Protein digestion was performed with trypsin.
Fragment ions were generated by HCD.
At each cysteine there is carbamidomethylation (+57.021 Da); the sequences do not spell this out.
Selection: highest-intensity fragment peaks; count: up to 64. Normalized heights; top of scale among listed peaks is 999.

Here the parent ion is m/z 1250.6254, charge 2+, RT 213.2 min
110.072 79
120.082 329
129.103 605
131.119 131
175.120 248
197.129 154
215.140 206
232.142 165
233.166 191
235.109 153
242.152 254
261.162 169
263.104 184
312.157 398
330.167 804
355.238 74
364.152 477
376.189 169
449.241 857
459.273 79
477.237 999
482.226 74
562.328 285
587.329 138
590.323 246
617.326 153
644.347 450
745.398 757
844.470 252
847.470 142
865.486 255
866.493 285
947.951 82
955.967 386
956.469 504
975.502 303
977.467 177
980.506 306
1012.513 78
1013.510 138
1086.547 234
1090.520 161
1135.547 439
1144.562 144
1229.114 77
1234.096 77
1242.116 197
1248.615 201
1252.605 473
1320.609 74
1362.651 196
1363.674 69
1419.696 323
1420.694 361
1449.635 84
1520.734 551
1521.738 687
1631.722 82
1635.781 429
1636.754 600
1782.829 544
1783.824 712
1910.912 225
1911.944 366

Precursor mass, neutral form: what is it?
Result 2499.236 Da; calc: (m/z − 1.00728) × 2.

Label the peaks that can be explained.
175.120 → y1 +R
232.142 → y2 +G
459.273 → y4 +NL
587.329 → y6 +GA
644.347 → y7 +G
745.398 → y8 +T
844.470 → y9 +V
975.502 → y10 +M
1135.547 → y11 +C
1248.615 → y12 +L
1362.651 → y13 +N
1419.696 → y14 +G
1520.734 → y15 +T
1635.781 → y16 +D
1782.829 → y17 +F
1910.912 → y18 +K
955.967 → y18 2+
1012.513 → y19 2+ +I
215.140 → b2 +IT
330.167 → b3 +D
477.237 → b4 +F
590.323 → b5 +I
865.486 → b7 +KF
980.506 → b8 +D
1252.605 → b11 +TGN
197.129 → b2-H2O
312.157 → b3-H2O
847.470 → b7-H2O
977.467 → b18-NH3 2+
449.241 → a4
562.328 → a5
1242.116 → prec-NH3 2+
233.166 → int(FI-CO)
235.109 → int(DF-CO)
261.162 → int(FI)
263.104 → int(DF)
364.152 → int(TDF)
376.189 → int(DFI)
120.082 → imm F
956.469 → y18 2+ M+1
1420.694 → y14 M+1
1521.738 → y15 M+1
1783.824 → y17 M+1

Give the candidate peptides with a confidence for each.
ITDFIKFDTGNLCMVTGGANLGR (confidence 99%)

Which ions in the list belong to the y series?
y1, y2, y4, y6, y7, y8, y9, y10, y11, y12, y13, y14, y15, y16, y17, y18 and y19.